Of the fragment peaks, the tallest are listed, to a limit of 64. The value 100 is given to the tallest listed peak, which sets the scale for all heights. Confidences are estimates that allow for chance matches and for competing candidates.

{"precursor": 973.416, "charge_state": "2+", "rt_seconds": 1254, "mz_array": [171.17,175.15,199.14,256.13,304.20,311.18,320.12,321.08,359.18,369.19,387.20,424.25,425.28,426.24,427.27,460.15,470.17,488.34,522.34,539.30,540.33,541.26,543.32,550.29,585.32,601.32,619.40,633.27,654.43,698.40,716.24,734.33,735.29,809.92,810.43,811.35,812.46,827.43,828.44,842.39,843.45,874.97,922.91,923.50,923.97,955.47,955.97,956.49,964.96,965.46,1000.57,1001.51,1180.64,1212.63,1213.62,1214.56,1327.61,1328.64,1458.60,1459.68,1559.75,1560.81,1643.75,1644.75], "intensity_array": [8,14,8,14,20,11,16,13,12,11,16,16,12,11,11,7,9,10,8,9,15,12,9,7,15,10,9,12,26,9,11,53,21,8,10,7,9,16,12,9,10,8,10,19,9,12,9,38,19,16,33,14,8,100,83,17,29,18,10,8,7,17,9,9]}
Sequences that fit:
1. TPGMTMDPDGMNISAHDR, probability 0.99
Modifications: none; Formula: C77H124N24O29S3; Theoretical neutral mass: 1944.8128 Da; Share of listed intensity explained: 55%; Cleavages seen: 13 of 17; From protein: Secreted periplasmic Zn-dependent protease (Nmar_1638, A9A1L9); Taxon: Nitrosopumilus maritimus; Observed mass: 1944.817 Da; Residues the ladder does not order: P8-D9, G10-M11, S14-A15, H16-D17
Fragment ions:
a2: 171.17
y1: 175.15
b2: 199.14
b3: 256.13
a4: 359.18
b4-H2O: 369.19
b4: 387.20
y3: 427.27
a5: 460.15
b5-H2O: 470.17
b5: 488.34
y5: 585.32
b6-H2O: 601.32
b6: 619.40
y6: 698.40
b7-H2O: 716.24
b7: 734.33
b7 iso1: 735.29
y7: 812.46
y17++: 922.91
y9: 1000.57
y9 iso1: 1001.51
y11: 1212.63
y11 iso1: 1213.62
y12: 1327.61
y12 iso1: 1328.64
y13: 1458.60
y13 iso1: 1459.68
y14: 1559.75

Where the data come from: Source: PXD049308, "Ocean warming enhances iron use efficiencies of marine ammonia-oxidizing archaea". The material is from Nitrosopumilus maritimus SCM1. Sample conditions: strain: SCM1; material: whole cells; medium: trace metal clean medium with 1 mM ammonia. Proteolysis: trypsin. What were the spectra measured on? Orbitrap Fusion. Fragment masses are of low resolution, good to about 0.5 m/z.